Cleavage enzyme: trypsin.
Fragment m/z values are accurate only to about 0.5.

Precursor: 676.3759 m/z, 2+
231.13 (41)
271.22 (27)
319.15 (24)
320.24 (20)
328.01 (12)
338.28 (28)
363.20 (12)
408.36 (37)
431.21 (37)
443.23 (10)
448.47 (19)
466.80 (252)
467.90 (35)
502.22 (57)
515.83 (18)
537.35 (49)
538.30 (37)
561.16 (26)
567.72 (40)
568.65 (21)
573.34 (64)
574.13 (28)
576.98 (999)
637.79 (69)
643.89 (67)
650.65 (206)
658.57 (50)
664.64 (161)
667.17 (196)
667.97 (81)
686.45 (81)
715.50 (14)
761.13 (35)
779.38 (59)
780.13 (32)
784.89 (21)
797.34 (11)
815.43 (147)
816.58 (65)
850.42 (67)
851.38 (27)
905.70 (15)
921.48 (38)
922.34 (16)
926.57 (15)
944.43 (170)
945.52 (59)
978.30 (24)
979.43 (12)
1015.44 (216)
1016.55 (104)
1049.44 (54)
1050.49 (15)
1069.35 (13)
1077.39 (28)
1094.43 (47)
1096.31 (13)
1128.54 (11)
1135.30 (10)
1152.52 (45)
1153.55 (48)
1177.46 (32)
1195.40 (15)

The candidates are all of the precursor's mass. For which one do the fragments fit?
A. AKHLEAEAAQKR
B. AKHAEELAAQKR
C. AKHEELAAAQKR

B, that is, AKHAEELAAQKR.

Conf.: high
Assigned peaks: 319.15: b3-H2O, 431.21: y3, 502.22: y4, 537.35: b5, 573.34: y5, 576.98: y10 2+, 667.17: prec-H2O 2+, 686.45: y6, 779.38: b7, 815.43: y7, 816.58: y7 13C, 850.42: b8, 851.38: b8 13C, 921.48: b9, 922.34: b9 13C, 944.43: y8, 945.52: y8 13C, 1015.44: y9, 1016.55: y9 13C, 1049.44: b10, 1050.49: b10 13C, 1152.52: y10, 1177.46: b11